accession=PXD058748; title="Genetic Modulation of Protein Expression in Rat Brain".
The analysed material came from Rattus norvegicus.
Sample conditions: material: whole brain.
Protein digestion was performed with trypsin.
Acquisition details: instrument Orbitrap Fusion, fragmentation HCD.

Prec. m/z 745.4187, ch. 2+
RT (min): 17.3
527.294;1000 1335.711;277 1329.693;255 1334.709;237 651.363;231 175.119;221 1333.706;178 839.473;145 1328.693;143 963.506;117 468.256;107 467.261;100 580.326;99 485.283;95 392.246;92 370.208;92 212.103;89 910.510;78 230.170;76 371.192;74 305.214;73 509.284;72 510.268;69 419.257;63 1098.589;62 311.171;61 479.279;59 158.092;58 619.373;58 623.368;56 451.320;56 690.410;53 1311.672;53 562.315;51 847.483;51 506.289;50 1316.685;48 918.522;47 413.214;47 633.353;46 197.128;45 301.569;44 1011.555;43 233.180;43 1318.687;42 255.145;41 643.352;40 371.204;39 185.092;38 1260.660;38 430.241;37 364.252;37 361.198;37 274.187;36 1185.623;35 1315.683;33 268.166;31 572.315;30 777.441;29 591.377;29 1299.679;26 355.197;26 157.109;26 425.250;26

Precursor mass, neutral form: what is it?
Neutral mass: 1488.823 Da; formula: (m/z − 1.00728) × 2.

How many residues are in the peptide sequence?
12 residues.

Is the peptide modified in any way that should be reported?
Modified: yes (a TMTpro tag on the N-terminus).

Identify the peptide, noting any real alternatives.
{"[TMTpro]-SSTAPVASPNVR": 0.99}

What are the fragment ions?
175.119 [y1]; 274.187 [y2]; 485.283 [y4]; 572.315 [y5]; 643.352 [y6]; 839.473 [y8]; 910.510 [y9]; 1011.555 [y10]; 1098.589 [y11]; 392.246 [b1]; 479.279 [b2]; 580.326 [b3]; 651.363 [b4]; 847.483 [b6]; 918.522 [b7]; 157.109 [y1-H2O]; 158.092 [y1-NH3]; 371.204 [y3-NH3]; 468.256 [y4-NH3]; 562.315 [b3-H2O]; 633.353 [b4-H2O]; 364.252 [a1]; 623.368 [a4]; 268.166 [int. APV]; 311.171 [int. PNV]; 355.197 [int. PVAS]; 305.214 [tag ion]

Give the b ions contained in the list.
b1, b2, b3, b4, b6 and b7.

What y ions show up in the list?
y1, y2, y4, y5, y6, y8, y9, y10 and y11.

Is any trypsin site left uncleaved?
None were missed.

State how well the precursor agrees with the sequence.
Using the theoretical m/z of 745.4183, one obtains an error of +0.5 ppm.